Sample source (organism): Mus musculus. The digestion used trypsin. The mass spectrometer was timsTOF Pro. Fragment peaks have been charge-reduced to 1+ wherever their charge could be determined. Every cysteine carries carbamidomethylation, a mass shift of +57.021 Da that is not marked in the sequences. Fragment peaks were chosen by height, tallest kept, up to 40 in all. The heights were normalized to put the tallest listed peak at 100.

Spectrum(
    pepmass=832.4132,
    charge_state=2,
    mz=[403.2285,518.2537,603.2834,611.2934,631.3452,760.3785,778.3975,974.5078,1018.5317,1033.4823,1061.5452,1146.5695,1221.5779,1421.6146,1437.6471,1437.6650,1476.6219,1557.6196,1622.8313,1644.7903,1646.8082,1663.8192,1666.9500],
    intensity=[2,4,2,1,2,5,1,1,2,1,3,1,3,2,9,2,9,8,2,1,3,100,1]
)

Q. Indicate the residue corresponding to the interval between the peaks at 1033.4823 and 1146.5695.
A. They sit 113.0872 apart, and that matches leucine or isoleucine (L/I) (residue mass 113.0841).

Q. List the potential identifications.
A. IISECSK[hydroxyisobutyryl]EIDAQGK (fairly confident)

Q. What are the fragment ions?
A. 403.2285 is y4 | 518.2537 is y5 | 603.2834 is b5 | 611.2934 is y10(2+) | 631.3452 is y6 | 760.3785 is y7 | 974.5078 is y8 | 1033.4823 is b8 | 1061.5452 is y9 | 1146.5695 is b9 | 1221.5779 is y10 | 1437.6471 is y12 | 1663.8192 is precursor

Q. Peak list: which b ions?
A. b5, b8 and b9.